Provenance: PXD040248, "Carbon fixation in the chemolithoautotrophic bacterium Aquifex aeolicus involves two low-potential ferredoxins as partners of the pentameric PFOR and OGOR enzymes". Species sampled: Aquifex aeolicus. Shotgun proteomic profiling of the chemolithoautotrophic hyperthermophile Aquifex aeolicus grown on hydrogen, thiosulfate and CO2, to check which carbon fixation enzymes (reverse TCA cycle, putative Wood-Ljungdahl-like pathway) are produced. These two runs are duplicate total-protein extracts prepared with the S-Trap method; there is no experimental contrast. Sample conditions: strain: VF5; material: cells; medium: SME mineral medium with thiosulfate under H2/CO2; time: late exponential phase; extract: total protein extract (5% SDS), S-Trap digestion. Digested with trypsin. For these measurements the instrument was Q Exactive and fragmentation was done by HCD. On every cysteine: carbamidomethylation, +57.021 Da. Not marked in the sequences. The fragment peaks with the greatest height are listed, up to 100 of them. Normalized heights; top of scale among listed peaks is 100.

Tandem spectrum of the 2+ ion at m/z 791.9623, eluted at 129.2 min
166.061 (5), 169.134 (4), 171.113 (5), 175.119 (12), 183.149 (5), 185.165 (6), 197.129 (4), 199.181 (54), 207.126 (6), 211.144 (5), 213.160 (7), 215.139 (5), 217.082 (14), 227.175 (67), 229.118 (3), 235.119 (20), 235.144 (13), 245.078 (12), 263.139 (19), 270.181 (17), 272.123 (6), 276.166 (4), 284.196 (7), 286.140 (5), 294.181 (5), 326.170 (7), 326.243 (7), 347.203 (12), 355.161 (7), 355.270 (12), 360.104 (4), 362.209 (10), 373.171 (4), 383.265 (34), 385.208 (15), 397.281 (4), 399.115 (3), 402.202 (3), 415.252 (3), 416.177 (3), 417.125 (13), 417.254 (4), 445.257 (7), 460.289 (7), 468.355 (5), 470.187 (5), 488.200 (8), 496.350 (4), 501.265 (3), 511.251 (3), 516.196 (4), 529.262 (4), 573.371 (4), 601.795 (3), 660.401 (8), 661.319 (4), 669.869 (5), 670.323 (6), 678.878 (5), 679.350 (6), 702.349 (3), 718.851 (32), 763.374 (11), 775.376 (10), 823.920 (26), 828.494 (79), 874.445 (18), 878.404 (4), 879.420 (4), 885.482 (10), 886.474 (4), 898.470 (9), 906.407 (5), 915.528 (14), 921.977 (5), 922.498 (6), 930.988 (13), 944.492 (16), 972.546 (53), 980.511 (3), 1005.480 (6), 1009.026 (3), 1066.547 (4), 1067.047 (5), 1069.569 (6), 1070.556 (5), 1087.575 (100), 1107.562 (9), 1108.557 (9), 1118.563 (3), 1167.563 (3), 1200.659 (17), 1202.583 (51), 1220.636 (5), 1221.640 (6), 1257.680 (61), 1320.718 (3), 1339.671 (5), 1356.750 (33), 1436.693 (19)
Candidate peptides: {"IIVGIDGSPASLIATR": 0.99}
Modified residues: none
Chemical formula: C70H123N19O22
Intensity explained: 55%
Bond coverage: 13 of 15
Source protein: UspA domain-containing protein (aq_1024, O67136)
Residues: 6-21
Species: Aquifex aeolicus
Measured neutral mass: 1581.910 Da
Residues whose order the peaks leave open: P9-A10
Interpreted peaks:
171.113 → int GI
175.119 → y1
185.165 → int IV-CO
199.181 → a2
213.160 → int IV
227.175 → b2
229.118 → int ID
270.181 → int IVG
276.166 → y2
286.140 → int GID
326.243 → b3
347.203 → y3
355.270 → a4
373.171 → int IDGS
383.265 → b4
385.208 → int VGID
460.289 → y4
468.355 → a5
496.350 → b5
573.371 → y5
660.401 → y6
669.869 → y14-H2O++
678.878 → y14++
828.494 → y8
915.528 → y9
972.546 → y10
1069.569 → y11-H2O
1070.556 → y11-NH3
1087.575 → y11
1200.659 → y12
1257.680 → y13
1356.750 → y14